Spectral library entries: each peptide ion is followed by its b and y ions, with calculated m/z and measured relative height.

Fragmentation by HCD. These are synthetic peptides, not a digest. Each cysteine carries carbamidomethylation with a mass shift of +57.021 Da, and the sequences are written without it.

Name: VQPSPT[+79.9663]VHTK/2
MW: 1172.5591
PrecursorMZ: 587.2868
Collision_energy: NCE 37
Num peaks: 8
147.113 11 y1
228.134 100 b2
248.160 15 y2
381.681 19 y6++
385.219 72 y3
473.723 18 y8++
484.288 25 y4
946.439 48 y8

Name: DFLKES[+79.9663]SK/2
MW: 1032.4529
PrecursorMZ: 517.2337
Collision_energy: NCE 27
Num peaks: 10
147.113 23 y1
234.145 31 y2
263.103 100 b2
376.187 19 b3
386.186 27 y6++
401.143 8 y3
530.186 9 y4
633.324 6 b5
658.281 52 y5
771.365 64 y6

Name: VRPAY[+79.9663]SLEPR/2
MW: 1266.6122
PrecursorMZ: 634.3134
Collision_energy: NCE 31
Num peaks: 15
175.119 5 y1
256.177 36 b2
272.172 100 y2
401.214 2 y3
506.729 15 y8++
584.779 4 y9++
601.330 1 y5
667.296 1 b5
754.328 1 b6
844.360 2 y6
867.412 4 b7
915.397 1 y7
996.455 71 b8
1012.450 66 y8
1093.508 1 b9

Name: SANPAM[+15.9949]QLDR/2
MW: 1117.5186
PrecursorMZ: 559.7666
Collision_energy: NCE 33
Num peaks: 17
159.076 26 b2
175.119 14 y1
273.119 9 b3
290.146 7 y2
339.666 2 y5++
370.172 2 b4
375.184 3 y6++
403.230 7 y3
423.711 100 y7++
441.209 1 b5
480.732 16 y8++
531.289 12 y4
678.324 25 y5
749.361 20 y6
829.387 2 b8
846.414 69 y7
960.457 8 y8

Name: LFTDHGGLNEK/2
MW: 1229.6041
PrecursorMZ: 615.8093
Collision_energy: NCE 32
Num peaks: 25
147.113 38 y1
261.160 61 b2
276.155 19 y2
362.207 7 b3
377.696 61 y7++
390.198 19 y3
435.209 23 y8++
477.234 19 b4
478.235 2 b9++
485.733 93 y9++
503.282 7 y4
542.757 2 b10++
559.267 100 y10++
560.304 22 y5
614.293 16 b5
617.325 97 y6
671.315 7 b6
728.336 16 b7
754.384 71 y7
841.420 14 b8
869.411 35 y8
955.463 19 b9
970.459 85 y9
1084.506 15 b10
1117.527 13 y10

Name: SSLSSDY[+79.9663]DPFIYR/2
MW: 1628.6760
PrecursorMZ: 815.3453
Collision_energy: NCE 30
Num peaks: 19
175.071 12 b2
175.119 9 y1
288.155 7 b3
338.182 29 y2
375.187 7 b4
451.266 12 y3
584.739 3 y8++
598.335 5 y4
628.255 6 y9++
671.771 6 y10++
695.388 100 y5
728.313 2 y11++
810.414 15 y6
935.303 2 b8
1053.444 22 y7
1168.471 22 y8
1255.503 41 y9
1342.535 43 y10
1455.619 2 y11

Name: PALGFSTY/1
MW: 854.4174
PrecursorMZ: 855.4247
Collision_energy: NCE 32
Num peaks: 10
169.097 100 b2
182.081 31 y1
282.181 46 b3
283.129 22 y2
339.203 56 b4
370.161 7 y3
486.271 32 b5
573.303 16 b6
674.351 7 b7
687.335 6 y6

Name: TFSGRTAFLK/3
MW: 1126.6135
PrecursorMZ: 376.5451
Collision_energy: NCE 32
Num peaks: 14
147.113 100 y1
249.123 9 b2
260.197 26 y2
396.740 7 y7++
407.265 7 y3
440.256 61 y8++
478.302 2 y4
513.790 17 y9++
549.278 2 b5
579.350 4 y5
721.363 4 b7
792.473 4 y7
868.431 2 b8
879.505 9 y8

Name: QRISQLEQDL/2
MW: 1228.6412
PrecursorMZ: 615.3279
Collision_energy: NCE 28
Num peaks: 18
132.102 18 y1
247.129 38 y2
285.167 11 b2
307.174 6 b5++
363.716 7 b6++
375.187 19 y3
398.251 8 b3
428.238 15 b7++
485.283 13 b4
492.267 5 b8++
504.230 3 y4
549.781 17 b9++
613.342 52 b5
617.314 3 y5
726.426 72 b6
855.468 100 b7
983.527 37 b8
1098.554 17 b9

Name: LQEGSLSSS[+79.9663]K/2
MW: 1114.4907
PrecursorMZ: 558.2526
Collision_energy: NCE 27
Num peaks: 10
147.113 6 y1
242.150 100 b2
371.193 19 b3
401.143 6 y3
488.175 9 y4
501.711 14 y9++
601.259 7 y5
688.291 8 y6
745.313 42 y7
874.355 79 y8

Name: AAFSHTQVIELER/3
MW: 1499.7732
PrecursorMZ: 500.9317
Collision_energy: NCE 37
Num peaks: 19
143.081 36 b2
175.119 62 y1
304.162 15 y2
417.246 55 y3
514.241 5 b5
546.288 100 y4
562.807 20 y9++
606.323 8 y10++
615.289 11 b6
659.372 78 y5
679.857 5 y11++
715.375 6 y12++
743.347 24 b7
758.441 40 y6
842.416 13 b8
886.499 52 y7
987.547 78 y8
1124.606 7 y9
1211.638 4 y10

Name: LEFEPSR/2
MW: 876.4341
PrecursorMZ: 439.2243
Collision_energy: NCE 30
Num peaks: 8
175.119 6 y1
243.134 29 b2
262.151 1 y2
359.204 45 y3
390.202 2 b3
488.246 14 y4
635.315 100 y5
764.357 28 y6